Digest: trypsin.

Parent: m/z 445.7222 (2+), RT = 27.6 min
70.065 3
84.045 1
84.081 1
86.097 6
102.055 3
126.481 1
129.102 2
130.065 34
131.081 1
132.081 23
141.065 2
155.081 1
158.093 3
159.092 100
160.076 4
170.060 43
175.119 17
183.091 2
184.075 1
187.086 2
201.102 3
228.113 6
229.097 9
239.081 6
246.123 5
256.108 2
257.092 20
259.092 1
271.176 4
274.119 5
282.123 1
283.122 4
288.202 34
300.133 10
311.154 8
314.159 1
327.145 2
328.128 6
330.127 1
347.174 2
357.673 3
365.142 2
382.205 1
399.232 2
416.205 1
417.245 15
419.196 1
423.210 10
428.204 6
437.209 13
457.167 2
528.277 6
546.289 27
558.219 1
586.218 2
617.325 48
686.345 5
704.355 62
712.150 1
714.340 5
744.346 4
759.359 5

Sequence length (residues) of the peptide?
Peptide length = 7 residues.

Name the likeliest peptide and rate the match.
WSAEELR
Probability correct: 99%
Other candidates: none close

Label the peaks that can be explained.
84.045 [immonium E-H2O], 86.097 [immonium L/I], 102.055 [immonium E], 158.093 [y1-NH3], 159.092 [immonium W], 175.119 [y1], 246.123 [a2], 256.108 [b2-H2O], 259.092 [int EE], 271.176 [y2-NH3], 274.119 [b2], 288.202 [y2], 327.145 [b3-H2O], 330.127 [int AEE], 399.232 [y3-H2O], 417.245 [y3], 437.209 [precursor-NH3++], 528.277 [y4-H2O], 546.289 [y4], 617.325 [y5], 686.345 [y6-H2O], 704.355 [y6]

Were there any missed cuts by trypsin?
No missed sites.

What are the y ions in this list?
y1, y2, y3, y4, y5 and y6.

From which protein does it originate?
Peptidase S59 domain-containing protein (SMACR_03414, A0A8S8ZGR2), residues 225 to 231.

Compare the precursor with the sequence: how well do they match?
m/z (calc) = 445.7220; error = +0.5 ppm.